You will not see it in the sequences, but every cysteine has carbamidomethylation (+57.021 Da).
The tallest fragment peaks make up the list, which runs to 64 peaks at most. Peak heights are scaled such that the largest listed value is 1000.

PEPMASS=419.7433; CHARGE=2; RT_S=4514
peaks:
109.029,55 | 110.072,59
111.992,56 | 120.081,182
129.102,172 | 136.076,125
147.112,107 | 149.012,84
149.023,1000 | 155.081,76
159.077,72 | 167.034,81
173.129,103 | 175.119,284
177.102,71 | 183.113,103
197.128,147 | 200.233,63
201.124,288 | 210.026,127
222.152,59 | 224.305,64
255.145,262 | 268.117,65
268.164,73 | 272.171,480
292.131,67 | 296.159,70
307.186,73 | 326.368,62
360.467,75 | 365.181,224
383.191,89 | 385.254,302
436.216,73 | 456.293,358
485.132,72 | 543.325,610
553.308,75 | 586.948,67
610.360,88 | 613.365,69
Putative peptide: (-17.03)-QALSALPR (near certain)
Formula: C37H63N11O11
Intensity explained: 52%
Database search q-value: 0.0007
Protein: Importin subunit alpha (CHLRE_02g094350v5, A0A2K3E1G3)
Order not shown by the fragments: Q1-L3
Peak annotations:
543.325 y5
272.171 y2
456.293 y4
385.254 y3
201.124 internal LS
175.119 y1
255.145 y2-17
365.181 b4-18
173.129 internal LS-28
183.113 internal LS-18
383.191 b4
155.081 a2
268.164 a3
436.216 b5-18
159.077 internal SA
296.159 b3

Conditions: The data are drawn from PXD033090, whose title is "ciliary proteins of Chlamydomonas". Derived from Chlamydomonas reinhardtii. Recorded for this sample: strain: 21gr (CC-1690, mt+); genotype: wild type; material: cilia. The proteins underwent trypsin digestion. Spectra were acquired by HCD fragmentation; the instrument was Q Exactive HF.